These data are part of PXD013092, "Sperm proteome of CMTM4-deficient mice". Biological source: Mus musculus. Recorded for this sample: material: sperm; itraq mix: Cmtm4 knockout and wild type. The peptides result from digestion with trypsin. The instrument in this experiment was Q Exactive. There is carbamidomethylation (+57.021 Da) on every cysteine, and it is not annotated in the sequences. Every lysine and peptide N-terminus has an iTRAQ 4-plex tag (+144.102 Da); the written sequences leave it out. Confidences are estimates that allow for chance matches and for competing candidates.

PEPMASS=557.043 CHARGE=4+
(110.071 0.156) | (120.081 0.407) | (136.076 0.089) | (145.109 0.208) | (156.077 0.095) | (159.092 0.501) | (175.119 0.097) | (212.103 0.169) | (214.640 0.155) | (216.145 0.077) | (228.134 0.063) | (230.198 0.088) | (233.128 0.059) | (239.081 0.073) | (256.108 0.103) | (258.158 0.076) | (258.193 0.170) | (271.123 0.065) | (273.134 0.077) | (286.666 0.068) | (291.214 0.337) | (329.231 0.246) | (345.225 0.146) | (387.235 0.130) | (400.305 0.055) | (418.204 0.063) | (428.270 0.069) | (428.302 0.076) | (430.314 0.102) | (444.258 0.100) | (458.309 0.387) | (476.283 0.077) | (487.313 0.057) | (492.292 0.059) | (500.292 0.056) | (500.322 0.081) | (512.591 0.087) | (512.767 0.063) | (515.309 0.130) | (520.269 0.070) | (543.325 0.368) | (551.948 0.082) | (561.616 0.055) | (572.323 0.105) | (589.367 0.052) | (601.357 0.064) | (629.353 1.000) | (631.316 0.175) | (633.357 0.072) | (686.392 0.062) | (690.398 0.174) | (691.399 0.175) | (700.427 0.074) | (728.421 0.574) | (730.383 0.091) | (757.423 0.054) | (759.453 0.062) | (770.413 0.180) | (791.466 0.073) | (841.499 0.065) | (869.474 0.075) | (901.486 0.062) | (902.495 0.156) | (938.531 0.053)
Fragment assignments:
291.214,y1 +K
428.270,y2 +H
214.640,y2++
515.309,y3 +S
258.158,y3++
572.323,y4 +G
286.666,y4++
512.591,y12+++
561.616,y13+++ +F
258.193,b1 +L
428.302,b3 +GL
543.325,b4 +D
690.398,b5 +F
901.486,b7 +PN
230.198,a1
400.305,a3
110.071,immonium H
120.081,immonium F
136.076,immonium Y
145.109,cleaved tag
Possible identities:
  LGLDFPNLPYLIDGSHK with a calcium ion in place of two protons (+37.947 Da) (unlocalised) - 0.90